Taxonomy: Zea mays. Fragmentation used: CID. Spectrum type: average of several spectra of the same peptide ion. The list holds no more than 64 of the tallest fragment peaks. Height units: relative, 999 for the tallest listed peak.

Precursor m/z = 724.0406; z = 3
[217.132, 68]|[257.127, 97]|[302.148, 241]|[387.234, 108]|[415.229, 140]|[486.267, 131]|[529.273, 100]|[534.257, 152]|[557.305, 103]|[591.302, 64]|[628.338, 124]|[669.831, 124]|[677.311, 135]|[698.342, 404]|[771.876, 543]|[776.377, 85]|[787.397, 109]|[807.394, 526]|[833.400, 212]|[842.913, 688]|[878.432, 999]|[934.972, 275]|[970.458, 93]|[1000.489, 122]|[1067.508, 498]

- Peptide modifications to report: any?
  Nope.

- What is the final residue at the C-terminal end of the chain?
  Arginine, symbol R.

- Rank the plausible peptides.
  VAMIAAAFGGTLPHGVTGTNER
Reliability: 99%
Competing matches: none found

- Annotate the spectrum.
  b3 (302.15), a4 (387.23), b4 (415.23), b5 (486.27), y10 2+ (534.26), b6 (557.31), b7 (628.34), y13 2+ (669.83), y6 (677.31), y14 2+ (698.34), y15 2+ (771.88), y7 (776.38), y16 2+ (807.39), y8 (833.40), y17 2+ (842.91), y18 2+ (878.43), y19 2+ (934.97), y9 (970.46), y20 2+ (1000.49), y10 (1067.51)

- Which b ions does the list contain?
  b3, b4, b5, b6 and b7.

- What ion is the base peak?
  m/z 878.432 is identified as y18 2+, representing the last 18 residues (AAAFGGTLPHGVTGTNER), charge 2+.

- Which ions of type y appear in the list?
  y6, y7, y8, y9, y10, y13, y14, y15, y16, y17, y18, y19 and y20.